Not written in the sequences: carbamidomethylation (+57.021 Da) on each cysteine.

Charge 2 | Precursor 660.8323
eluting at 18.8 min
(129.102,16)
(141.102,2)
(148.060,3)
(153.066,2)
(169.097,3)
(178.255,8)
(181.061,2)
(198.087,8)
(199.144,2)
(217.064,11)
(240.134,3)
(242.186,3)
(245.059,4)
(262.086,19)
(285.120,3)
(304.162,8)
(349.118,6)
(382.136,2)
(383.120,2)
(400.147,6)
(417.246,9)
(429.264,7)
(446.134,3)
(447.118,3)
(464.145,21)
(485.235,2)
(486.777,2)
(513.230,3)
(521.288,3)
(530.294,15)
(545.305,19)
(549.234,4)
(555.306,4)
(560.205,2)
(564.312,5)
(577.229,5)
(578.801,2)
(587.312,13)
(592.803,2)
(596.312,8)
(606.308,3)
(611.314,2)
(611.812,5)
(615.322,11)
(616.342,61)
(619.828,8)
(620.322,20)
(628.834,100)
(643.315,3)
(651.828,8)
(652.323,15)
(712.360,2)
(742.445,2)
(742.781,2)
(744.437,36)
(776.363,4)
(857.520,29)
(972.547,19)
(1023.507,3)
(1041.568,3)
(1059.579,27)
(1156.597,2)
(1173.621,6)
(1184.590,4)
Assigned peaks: y1 148.060; y2 304.162; y3 417.246; y4 545.305; y5 616.342; y6 744.437; y7 857.520; y7 2+ 429.264; y8 972.547; y8 2+ 486.777; y9 1059.579; y9 2+ 530.294; b2 262.086; b3 349.118; b4 464.145; b5 577.229; b7 776.363; b10 2+ 587.312; y9-H2O 1041.568; y9-H2O 2+ 521.288; b2-CH4SO 198.087; b2-NH3 245.059; b3-CH4SO 285.120; b4-CH4SO 400.147; b4-H2O 446.134; b4-NH3 447.118; b5-CH4SO 513.230; b5-NH3 560.205; b7-CH4SO 712.360; a5 549.234; prec-CH4SO 2+ 628.834; prec-H2O 2+ 651.828; prec-NH3 2+ 652.323; internal LK 242.186
Candidate peptides:
1. M(ox)NSDLKAQLRE (0.99)
Share of listed intensity explained: 76%; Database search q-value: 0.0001; Source protein: Small ribosomal subunit protein eS7 (RPS7, P62081); Protein positions: 32-42; Taxon: Homo sapiens

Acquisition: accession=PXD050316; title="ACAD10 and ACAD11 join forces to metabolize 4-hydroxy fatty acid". Species: Homo sapiens. The protein sample was treated with Glu-C for digestion. Setup: Orbitrap Fusion Lumos, HCD.